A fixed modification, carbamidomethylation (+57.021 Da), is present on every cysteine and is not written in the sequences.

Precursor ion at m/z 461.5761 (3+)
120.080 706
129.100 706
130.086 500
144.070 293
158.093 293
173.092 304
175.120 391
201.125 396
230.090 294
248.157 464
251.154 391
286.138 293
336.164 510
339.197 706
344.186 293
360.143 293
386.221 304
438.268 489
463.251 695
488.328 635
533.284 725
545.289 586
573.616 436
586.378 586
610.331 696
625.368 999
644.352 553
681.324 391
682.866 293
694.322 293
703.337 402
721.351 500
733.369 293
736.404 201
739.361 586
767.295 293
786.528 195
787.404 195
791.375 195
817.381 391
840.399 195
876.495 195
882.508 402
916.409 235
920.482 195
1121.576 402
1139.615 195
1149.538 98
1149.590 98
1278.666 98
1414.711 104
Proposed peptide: SKLSEVEFTNTK [90%]
Molecular formula: C60H99N15O22
Theoretical neutral mass: 1381.7089 Da
Measured neutral mass: 1381.706 Da
Residues whose order the peaks leave open: S1-E5, T9-N10, T11-K12
Peaks accounted for:
ion	m/z
y2	248.157
y4	463.251
y5	610.331
y6	739.361
b5	545.289
b6	644.352
b8	920.482
y1-H2O	129.100
y1-NH3	130.086
y3-NH3 2+	173.092
y6-H2O	721.351
y10-H2O	1149.590
y11-NH3	1278.666
imm F	120.080

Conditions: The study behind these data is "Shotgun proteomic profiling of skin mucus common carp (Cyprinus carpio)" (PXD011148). Organism of origin: Cyprinus carpio. Digestion protease: trypsin. Measurements were performed with TripleTOF 5600 as the instrument.